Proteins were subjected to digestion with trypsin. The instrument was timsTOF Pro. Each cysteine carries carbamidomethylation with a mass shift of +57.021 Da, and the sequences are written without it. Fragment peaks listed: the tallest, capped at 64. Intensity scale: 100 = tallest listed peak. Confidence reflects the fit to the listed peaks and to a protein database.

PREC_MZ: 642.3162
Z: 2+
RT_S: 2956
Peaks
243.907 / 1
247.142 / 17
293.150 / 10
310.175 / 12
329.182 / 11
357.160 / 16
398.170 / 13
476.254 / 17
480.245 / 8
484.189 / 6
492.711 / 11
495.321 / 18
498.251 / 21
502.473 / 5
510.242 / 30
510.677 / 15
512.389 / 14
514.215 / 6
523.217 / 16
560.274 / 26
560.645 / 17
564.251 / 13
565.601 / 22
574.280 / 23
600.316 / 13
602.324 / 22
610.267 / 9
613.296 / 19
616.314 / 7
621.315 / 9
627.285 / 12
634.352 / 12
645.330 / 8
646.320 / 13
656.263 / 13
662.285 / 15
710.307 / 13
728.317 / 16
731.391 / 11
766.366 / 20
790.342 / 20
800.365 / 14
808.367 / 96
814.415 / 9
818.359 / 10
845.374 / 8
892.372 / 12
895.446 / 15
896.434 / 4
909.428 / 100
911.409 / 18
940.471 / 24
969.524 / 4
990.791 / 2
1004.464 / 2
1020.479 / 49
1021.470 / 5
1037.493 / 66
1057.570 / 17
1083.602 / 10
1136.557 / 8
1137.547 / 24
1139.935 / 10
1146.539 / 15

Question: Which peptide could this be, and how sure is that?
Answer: FVQTYFSTYK, probability 99%

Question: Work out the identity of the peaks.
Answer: {"310.175": "y2+", "498.251": "y4+", "645.330": "y5+", "909.428": "y7+", "1037.493": "y8+", "1136.557": "y9+", "247.142": "b2+", "476.254": "b4+", "1137.547": "b9+", "293.150": "y2-NH3+", "480.245": "y4-H2O+", "1020.479": "y8-NH3+", "510.242": "y8-H2O++", "560.274": "y9-NH3++", "621.315": "b5-H2O+", "329.182": "int VQT", "398.170": "int YFS"}

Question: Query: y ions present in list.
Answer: y2, y4, y5, y7, y8 and y9.

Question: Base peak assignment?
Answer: The peak at m/z 909.428 belongs to y7+, i.e. the last 7 residues (TYFSTYK), charge 1+.